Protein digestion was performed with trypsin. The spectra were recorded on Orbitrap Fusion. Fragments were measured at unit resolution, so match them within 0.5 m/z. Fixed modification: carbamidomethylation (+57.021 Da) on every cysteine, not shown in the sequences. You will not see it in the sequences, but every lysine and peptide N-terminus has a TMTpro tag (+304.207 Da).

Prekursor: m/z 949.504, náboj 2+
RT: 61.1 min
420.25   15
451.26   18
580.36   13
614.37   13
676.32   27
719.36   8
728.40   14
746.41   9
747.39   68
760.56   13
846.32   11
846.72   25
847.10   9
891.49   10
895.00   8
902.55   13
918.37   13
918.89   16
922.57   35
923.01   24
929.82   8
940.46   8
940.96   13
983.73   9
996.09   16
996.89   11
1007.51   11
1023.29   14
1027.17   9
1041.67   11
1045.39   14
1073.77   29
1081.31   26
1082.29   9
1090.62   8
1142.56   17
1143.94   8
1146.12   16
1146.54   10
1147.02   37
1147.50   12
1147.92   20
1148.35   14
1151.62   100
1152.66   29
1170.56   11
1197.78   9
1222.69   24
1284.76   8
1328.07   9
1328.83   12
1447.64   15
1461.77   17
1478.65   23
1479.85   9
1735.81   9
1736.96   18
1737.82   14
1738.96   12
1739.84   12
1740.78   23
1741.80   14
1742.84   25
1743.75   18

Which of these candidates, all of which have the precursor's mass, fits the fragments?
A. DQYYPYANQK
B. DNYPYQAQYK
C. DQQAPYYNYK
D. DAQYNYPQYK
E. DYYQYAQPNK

(C)
Ion types: b and y; matched: 5 for A, 6 for B, 14 for C, 6 for D and 6 for E.

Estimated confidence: confident, 99%
Assignments: b1 (420.25), y1 (451.26), y2 (614.37), b3 (676.32), a4 (719.36), y3 (728.40), b4 (747.39), y4 (891.49), precursor-H2O^2 (940.46), b6 (1007.51), a7 (1142.56), y6 (1151.62), y6 M+1 (1152.66), b7 (1170.56), y7 (1222.69), b9 (1447.64), y9 (1478.65)